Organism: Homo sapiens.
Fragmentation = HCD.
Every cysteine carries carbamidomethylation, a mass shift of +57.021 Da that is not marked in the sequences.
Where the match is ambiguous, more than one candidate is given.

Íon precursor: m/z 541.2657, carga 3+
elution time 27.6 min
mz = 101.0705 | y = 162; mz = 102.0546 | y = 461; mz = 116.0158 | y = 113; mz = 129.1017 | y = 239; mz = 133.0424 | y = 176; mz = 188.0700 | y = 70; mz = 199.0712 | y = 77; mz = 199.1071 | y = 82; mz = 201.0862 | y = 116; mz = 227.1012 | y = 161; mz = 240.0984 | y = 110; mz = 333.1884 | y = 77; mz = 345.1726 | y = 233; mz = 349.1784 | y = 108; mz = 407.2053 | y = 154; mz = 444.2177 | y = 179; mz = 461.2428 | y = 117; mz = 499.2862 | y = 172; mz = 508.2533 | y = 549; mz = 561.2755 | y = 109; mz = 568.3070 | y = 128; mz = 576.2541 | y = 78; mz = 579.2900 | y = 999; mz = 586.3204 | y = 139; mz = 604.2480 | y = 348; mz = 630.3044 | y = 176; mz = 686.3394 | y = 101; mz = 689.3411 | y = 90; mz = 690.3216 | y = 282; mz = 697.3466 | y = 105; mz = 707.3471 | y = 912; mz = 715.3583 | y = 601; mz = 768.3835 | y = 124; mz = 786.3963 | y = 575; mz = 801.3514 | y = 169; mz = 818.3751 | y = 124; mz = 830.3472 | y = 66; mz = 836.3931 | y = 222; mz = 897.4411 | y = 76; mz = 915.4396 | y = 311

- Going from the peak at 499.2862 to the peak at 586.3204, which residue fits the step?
  The match is serine (S): gap 87.0342, residue mass 87.0320.

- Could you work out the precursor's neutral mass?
  Applying (m/z − 1.00728) × 3 yields 1620.775 Da.

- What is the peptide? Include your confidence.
  KQELSEAEQATRTM (0.99)

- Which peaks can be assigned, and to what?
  {"407.2053": "y(3)", "508.2533": "y(4)", "579.2900": "y(5)", "707.3471": "y(6)", "836.3931": "y(7)", "499.2862": "b(4)", "586.3204": "b(5)", "715.3583": "b(6)", "786.3963": "b(7)", "915.4396": "b(8)", "686.3394": "b(12)^2", "561.2755": "y(5)-18", "689.3411": "y(6)-18", "690.3216": "y(6)-17", "345.1726": "y(6)-18^2", "818.3751": "y(7)-18", "568.3070": "b(5)-18", "697.3466": "b(6)-18", "349.1784": "b(6)-18^2", "768.3835": "b(7)-18", "201.0862": "internal EA", "101.0705": "imm(Q)", "102.0546": "imm(E)"}

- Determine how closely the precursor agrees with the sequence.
  Referenced to the computed m/z of 541.2665, the error is -1.5 ppm.